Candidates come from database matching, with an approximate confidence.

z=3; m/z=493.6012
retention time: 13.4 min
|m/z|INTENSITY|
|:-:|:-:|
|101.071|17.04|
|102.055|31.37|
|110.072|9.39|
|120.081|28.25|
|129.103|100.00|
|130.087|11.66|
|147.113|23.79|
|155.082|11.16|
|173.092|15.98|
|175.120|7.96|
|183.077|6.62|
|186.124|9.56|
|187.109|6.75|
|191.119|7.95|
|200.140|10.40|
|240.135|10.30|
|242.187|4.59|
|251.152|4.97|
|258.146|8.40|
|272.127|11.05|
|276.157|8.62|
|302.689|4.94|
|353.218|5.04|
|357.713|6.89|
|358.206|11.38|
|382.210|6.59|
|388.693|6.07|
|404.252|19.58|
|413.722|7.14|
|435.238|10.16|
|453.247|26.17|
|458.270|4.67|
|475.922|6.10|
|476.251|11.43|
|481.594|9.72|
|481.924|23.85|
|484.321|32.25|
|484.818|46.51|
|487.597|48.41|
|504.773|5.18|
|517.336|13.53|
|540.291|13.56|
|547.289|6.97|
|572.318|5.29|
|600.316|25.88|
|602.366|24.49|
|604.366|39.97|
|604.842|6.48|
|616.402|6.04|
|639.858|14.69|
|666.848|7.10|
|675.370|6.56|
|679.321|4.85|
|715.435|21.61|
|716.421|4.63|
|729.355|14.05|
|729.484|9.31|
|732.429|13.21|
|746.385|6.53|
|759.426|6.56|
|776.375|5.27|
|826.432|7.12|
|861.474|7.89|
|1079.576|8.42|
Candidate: EAAKAFEQSIKEK
Estimated confidence: near certain
Next best: nothing close
Molecular formula: C65H107N17O22
Error: +2.8 ppm
Share of listed intensity explained: 64%
Cleavages seen: 12 of 12
From protein: Probable membrane transporter protein (SAMN02745219_00146, A0A1M6AHI6)
Protein positions: 234-246
Peak labels: 147.11 y1 | 276.16 y2 | 404.25 y3 | 517.34 y4 | 604.37 y5 | 302.69 y5(2+) | 732.43 y6 | 861.47 y7 | 504.77 y8(2+) | 1079.58 y9 | 540.29 y9(2+) | 639.86 y11(2+) | 675.37 y12(2+) | 272.13 b3 | 666.85 b12(2+) | 129.10 y1-H2O | 130.09 y1-NH3 | 258.15 y2-H2O | 357.71 y6-H2O(2+) | 358.21 y6-NH3(2+) | 183.08 b2-H2O | 382.21 b4-H2O | 453.25 b5-H2O | 600.32 b6-H2O | 729.36 b7-H2O | 102.06 a1 | 173.09 a2 | 487.60 parent-H2O(3+) | 200.14 internal AK | 242.19 internal IK | 476.25 internal KAFE | 101.07 imm Q | 120.08 imm F

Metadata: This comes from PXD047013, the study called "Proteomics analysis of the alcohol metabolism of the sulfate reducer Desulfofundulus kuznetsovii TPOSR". The sample was taken from Desulfofundulus sp. TPOSR. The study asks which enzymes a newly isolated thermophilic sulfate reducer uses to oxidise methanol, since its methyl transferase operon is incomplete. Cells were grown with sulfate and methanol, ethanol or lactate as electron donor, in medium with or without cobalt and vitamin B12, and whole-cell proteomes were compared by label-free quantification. The sample: strain: TPOSR (DSM 110707); genome: GCF_011393055.1; material: cells; treatment: lactate (20 mM) as electron donor; time: mid-exponential phase. Protein digestion was performed with trypsin. The measurements used Orbitrap Exploris 480 as the mass spectrometer and HCD for fragmentation.